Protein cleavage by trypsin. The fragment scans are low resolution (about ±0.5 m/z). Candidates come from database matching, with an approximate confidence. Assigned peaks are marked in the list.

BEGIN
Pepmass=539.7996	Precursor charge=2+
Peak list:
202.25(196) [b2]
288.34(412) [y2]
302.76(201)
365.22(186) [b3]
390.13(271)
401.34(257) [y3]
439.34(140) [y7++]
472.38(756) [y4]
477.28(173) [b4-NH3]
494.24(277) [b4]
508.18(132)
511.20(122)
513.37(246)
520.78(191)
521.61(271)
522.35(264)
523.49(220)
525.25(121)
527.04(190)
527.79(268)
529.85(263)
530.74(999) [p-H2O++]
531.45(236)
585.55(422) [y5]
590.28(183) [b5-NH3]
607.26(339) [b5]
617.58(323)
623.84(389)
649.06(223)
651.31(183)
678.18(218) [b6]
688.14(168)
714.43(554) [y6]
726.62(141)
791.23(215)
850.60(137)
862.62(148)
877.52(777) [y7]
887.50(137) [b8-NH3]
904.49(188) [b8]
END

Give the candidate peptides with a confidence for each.
* SNYEIALLR [99%]

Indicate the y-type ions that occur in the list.
y2, y3, y4, y5, y6 and y7.